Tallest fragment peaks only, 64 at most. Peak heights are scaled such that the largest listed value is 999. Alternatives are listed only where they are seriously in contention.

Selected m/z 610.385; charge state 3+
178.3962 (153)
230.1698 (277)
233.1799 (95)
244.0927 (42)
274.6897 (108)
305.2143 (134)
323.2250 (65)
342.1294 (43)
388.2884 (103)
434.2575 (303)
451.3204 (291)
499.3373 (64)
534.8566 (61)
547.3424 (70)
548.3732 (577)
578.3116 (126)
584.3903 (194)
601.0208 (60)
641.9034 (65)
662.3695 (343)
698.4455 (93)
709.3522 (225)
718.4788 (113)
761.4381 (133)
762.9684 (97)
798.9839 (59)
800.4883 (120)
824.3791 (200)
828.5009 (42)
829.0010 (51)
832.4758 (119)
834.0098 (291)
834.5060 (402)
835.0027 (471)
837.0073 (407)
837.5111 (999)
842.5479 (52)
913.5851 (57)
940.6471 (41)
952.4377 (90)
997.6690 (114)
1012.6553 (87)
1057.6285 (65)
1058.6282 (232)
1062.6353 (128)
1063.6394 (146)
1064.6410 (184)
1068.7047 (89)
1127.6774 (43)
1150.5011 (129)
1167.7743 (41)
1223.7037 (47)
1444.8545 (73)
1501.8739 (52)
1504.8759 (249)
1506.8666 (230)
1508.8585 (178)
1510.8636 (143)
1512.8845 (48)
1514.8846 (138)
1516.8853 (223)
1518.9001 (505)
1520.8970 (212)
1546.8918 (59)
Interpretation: [TMTpro]-EIDVAGGK[TMTpro]K[TMTpro]
Confidence in the match: 0.99
Molecular formula: C63[13C]21H144N14[15N]6O23; Theoretical neutral mass: 1828.1240 Da; Intensity explained: 20%; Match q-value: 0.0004; From protein: Small ribosomal subunit protein eS7A (RPS7A, P26786); Location: 48-56; Organism: Saccharomyces cerevisiae; Precursor neutral mass: 1828.133 Da; Stretches of unproven order: G7-K8
Peak identities:
intact tag	305.2143
b1	434.2575
y1	451.3204
y4++	499.3373
y5++	534.8566
b2	547.3424
y6++	584.3903
y7++	641.9034
b3	662.3695
y8++	698.4455
b4	761.4381
b5	832.4758
y3	940.6471
y4	997.6690
y5	1068.7047
y6	1167.7743

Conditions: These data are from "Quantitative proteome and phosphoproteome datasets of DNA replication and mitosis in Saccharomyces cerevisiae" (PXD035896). Sample species: Saccharomyces cerevisiae. Cells harvested by centrifugation, rinsed with 20% TCA, digested, TMT-labelled and multiplexed; proteome and phosphopeptide-enriched fractions analysed on Orbitrap Fusion Lumos and Orbitrap Eclipse. The sample: strain: W303; material: cells; genotype: wild type; medium: YEPD (yeast extract, peptone, glucose); method: TMT isobaric labelling. Cleavage enzyme: trypsin. The experiment used HCD for fragmentation.